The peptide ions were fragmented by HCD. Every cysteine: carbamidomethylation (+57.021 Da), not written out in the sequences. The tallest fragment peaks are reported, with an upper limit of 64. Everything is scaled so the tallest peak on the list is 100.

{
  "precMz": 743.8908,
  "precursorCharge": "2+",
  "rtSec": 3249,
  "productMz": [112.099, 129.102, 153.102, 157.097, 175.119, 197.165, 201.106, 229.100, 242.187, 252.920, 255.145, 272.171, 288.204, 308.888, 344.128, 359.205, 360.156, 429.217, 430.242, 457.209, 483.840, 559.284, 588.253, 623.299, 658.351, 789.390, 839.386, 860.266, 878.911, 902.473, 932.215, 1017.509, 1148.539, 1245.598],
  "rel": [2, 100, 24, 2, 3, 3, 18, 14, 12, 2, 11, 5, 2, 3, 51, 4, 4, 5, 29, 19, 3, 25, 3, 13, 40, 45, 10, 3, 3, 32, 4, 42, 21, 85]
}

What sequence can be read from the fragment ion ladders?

A precursor at m/z 743.8908 with charge 2+ means a neutral mass of 1485.767 Da.

y ladder, starting at 19.018 for water plus a proton, read from the C-terminus:
y1 175.119: +156.101 = R
y2 272.171: +97.052 = P
y3 359.205: +87.034 = S
y4 430.242: +71.037 = A
y5 559.284: +129.042 = E
y6 658.351: +99.067 = V
y7 789.390: +131.039 = M
y8 902.473: +113.083 = L/I
y9 1017.509: +115.036 = D
y10 1148.539: +131.030 = M
y11 1245.598: +97.059 = P
Mass difference, last y ion to MH+: 241.18 = perhaps K + L/I (order unknown)

Combined: [241.18]PMDLMVEASPR. These steps give only the mass of each gap. Mass does not tell L from I, so L stands for either.

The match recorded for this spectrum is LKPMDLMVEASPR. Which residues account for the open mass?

LK accounts for the 241.18 gap (calc. 241.179).
The whole peptide comes to 1485.768 Da, against 1485.767 measured.

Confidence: 0.99
Explained peaks: y1 175.119, y2 272.171, y3 359.205, y4 430.242, y5 559.284, y6 658.351, y7 789.390, y8 902.473, y9 1017.509, y10 1148.539, y11 1245.598, y11^2 623.299, b2 242.187, y2-NH3 255.145, internal PM-CO 201.106, internal PM 229.100, internal PMD 344.128, internal MDL 360.156, internal PMDL 457.209, internal PMDLM 588.253